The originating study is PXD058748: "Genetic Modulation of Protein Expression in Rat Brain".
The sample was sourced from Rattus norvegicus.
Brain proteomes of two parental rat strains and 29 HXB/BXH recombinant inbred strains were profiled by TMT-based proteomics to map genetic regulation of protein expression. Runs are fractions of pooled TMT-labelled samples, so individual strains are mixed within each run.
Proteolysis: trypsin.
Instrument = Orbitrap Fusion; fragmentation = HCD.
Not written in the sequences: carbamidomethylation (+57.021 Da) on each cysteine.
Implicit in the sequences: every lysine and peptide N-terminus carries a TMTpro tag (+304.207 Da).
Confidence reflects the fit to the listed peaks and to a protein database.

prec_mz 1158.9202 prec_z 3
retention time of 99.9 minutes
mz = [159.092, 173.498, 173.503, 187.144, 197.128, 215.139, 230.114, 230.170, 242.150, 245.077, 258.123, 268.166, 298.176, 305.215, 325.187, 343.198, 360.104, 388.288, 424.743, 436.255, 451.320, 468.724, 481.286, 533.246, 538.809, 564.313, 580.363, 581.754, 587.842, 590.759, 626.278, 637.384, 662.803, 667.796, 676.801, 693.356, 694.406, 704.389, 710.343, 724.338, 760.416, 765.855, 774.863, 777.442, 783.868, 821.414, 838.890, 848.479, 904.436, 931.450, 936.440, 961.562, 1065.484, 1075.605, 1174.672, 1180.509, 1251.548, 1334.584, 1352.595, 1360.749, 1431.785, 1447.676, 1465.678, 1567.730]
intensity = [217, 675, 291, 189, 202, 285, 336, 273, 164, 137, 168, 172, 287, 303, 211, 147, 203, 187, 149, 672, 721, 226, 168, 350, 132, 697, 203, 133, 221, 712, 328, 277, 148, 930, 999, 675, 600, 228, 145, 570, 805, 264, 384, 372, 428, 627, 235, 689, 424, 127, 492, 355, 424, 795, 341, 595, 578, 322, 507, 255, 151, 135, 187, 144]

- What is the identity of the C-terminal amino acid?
  It is lysine (K).

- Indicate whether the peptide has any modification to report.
  Yes, it carries oxidation on M22.

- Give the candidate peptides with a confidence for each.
  MQEQDEDATLTQLATAWVNLAM(+15.99)GGEK - 98%

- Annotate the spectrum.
  1075.605: y8-CH4SO, 451.320: y1, 564.313: b2, 848.479: y6-CH4SO, 693.356: b3, 436.255: b1, 821.414: b4, 694.406: y4, 1180.509: b7, 1251.548: b8, 1352.595: b9, 936.440: b5, 1065.484: b6, 777.442: y5-CH4SO, 961.562: y7-CH4SO, 1174.672: y9-CH4SO, 1334.584: b9-H2O, 305.215: cleaved tag, 637.384: y3, 1360.749: y10-CH4SO, 159.092: immonium W, 325.187: internal-LTQ-H2O, 580.363: y2, 360.104: internal-DED, 1465.678: b10, 1431.785: y11-CH4SO, 343.198: internal-LTQ, 1447.676: b10-H2O